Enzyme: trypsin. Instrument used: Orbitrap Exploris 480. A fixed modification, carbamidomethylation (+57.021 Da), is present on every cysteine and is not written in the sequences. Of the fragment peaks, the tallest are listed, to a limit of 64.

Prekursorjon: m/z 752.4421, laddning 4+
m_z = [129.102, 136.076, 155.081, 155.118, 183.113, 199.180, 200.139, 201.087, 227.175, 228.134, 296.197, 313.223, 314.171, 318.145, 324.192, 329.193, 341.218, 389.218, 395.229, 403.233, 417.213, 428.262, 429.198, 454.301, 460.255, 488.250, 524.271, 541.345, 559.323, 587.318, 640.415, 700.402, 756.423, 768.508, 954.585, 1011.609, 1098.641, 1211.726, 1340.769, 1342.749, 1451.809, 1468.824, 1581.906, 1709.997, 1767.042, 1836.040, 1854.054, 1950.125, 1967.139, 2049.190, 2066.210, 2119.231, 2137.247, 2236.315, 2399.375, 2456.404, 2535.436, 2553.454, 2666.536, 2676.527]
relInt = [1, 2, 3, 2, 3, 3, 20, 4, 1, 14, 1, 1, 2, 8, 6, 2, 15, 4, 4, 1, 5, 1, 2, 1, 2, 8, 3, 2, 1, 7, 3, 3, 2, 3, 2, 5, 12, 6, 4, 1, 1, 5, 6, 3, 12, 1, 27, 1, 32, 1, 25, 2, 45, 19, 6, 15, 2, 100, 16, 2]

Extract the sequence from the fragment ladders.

The neutral mass is 3005.739 Da for the 4+ precursor at m/z 752.4421.

y series | from C-terminus | start H2O + H+ (19.018):
y(n) 329.193: +310.175 = a gap of unknown composition
y(n) 428.262: +99.069 = V
y(n) 541.345: +113.083 = L/I
y(n) 640.415: +99.070 = V
y(n) 768.508: +128.093 = K
y(n) 954.585: +186.077 = W
y(n) 1011.609: +57.024 = G
y(n) 1098.641: +87.032 = S
y(n) 1211.726: +113.085 = L/I
y(n) 1340.769: +129.043 = E
y(n) 1468.824: +128.055 = Q
y(n) 1581.906: +113.082 = L/I
y(n) 1709.997: +128.091 = K
y(n) 1854.054: +144.057 = a gap consistent with G + S
y(n) 1967.139: +113.085 = L/I
y(n) 2066.210: +99.071 = V
y(n) 2137.247: +71.037 = A
y(n) 2236.315: +99.068 = V
y(n) 2399.375: +163.060 = Y
y(n) 2456.404: +57.029 = G
y(n) 2553.454: +97.050 = P
y(n) 2666.536: +113.082 = L/I
Final y -> MH+: 340.21 = a gap of unknown composition

The b ladder begins at 1.007 (a proton) and is read from the N-terminus:
b2 228.134: +227.127 = a gap consistent with A + R, or L/I + N, or Q + V
b3 341.218: +113.084 = L/I
b4 454.301: +113.083 = L/I

Combined: {227.127}LLPGYVAVL{144.057}KLQELSGWKVLV{310.175}. These steps give only the mass of each gap. I and L are not distinguished.

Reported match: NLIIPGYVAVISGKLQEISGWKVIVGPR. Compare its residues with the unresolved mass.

- NL: calculated 227.127, observed 227.127
- SG: calculated 144.053, observed 144.057
- GPR: calculated 310.175, observed 310.175
Whole peptide: calculated 3005.743 Da, measured 3005.739.

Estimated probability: 99%
Peak assignments:
ion	m/z
imm. Y	136.076
internal PG	155.081
internal LI-CO	199.180
a2	200.139
internal LI	227.175
b2	228.134
a3	313.223
internal PGY	318.145
b3-NH3	324.192
y3	329.193
b3	341.218
internal PGYV	417.213
y4	428.262
b4	454.301
internal PGYVA	488.250
y5	541.345
internal PGYVAV	587.318
y6	640.415
y7	768.508
y8	954.585
y9	1011.609
y10	1098.641
y11	1211.726
y12	1340.769
y13-NH3	1451.809
y13	1468.824
y14	1581.906
y15	1709.997
y17-H2O	1836.040
y17	1854.054
y18-NH3	1950.125
y18	1967.139
y19-NH3	2049.190
y19	2066.210
y20-H2O	2119.231
y20	2137.247
y21	2236.315
y22	2399.375
y23	2456.404
y24-H2O	2535.436
y24	2553.454
y25	2666.536